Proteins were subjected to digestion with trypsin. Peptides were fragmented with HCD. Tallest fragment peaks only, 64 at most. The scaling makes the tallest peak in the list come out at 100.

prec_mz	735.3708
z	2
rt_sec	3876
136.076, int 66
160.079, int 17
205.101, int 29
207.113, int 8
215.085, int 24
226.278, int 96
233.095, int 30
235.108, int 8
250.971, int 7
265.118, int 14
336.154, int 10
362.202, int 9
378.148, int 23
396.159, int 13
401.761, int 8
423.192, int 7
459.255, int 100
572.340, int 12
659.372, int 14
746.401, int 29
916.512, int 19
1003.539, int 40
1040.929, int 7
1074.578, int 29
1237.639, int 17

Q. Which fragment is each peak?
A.
m/z 136.08: imm(Y)
m/z 205.10: a2+
m/z 207.11: int(YA-CO)
m/z 215.09: b2-H2O+
m/z 233.10: b2+
m/z 235.11: int(YA)
m/z 265.12: int(TY)
m/z 336.15: int(TYA)
m/z 362.20: y3+
m/z 378.15: b3-H2O+
m/z 396.16: b3+
m/z 459.26: y4+
m/z 572.34: y5+
m/z 659.37: y6+
m/z 746.40: y7+
m/z 916.51: y9+
m/z 1003.54: y10+
m/z 1074.58: y11+
m/z 1237.64: y12+

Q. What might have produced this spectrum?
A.
- MTYASGLSSLPSQK	confident

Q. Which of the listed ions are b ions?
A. b2 and b3.

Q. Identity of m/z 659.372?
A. The peak at m/z 659.372 belongs to y6+, i.e. the last 6 residues (SLPSQK), charge 1+.